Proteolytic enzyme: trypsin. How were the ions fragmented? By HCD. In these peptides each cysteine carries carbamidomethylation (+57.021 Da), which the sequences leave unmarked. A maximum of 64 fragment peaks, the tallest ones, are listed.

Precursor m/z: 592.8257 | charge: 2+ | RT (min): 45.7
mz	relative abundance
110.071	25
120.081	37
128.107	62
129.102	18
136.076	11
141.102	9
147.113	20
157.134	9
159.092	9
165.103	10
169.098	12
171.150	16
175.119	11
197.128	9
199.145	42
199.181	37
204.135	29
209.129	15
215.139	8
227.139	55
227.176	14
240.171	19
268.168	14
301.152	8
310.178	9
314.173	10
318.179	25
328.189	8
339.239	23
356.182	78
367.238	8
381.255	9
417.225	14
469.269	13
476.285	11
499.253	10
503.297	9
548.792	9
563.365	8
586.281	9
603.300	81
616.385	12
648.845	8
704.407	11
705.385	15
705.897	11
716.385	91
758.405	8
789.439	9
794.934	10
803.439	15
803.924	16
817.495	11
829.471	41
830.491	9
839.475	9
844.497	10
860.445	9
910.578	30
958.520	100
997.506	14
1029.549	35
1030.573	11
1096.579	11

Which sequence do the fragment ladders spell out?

The 2+ precursor ion, m/z 592.8257, has neutral mass 1183.637 Da.

We read the y series from the C-terminus, starting from water plus a proton (19.018):
y1 175.119: +156.101 = R
y3 417.225: +242.106 = a mass that would fit N + Q
y4 603.300: +186.075 = W
y5 716.385: +113.085 = L/I
y6 829.471: +113.086 = L/I
y7 958.520: +129.049 = E
y8 1029.549: +71.029 = A
Remaining mass between the last y ion and MH+: 155.10 = L/I with the terminal +42.01

b series from the N-terminal end, starting value H+ (1.007):
b ion 227.139: +226.132 = unidentified residues
b ion 356.182: +129.043 = E
b ion 469.269: +113.087 = L/I

Together the steps give (ac)-LAELLW<242.106>R, with each open stretch written as its mass. Mass does not tell L from I, so L stands for either.

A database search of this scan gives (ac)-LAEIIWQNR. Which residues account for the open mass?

QN weighs 242.102, for the gap of 242.106.
Whole peptide: calculated 1183.635 Da, measured 1183.637.

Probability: 99%
Labelled peaks:
175.12  y(1)
417.23  y(3)
603.30  y(4)
716.39  y(5)
829.47  y(6)
958.52  y(7)
1029.55  y(8)
227.14  b(2)
356.18  b(3)
469.27  b(4)
209.13  b(2)-H2O
128.11  a(1)
199.15  a(2)
328.19  a(3)
199.18  int. II-CO
227.18  int. II
314.17  int. AEI
159.09  imm. W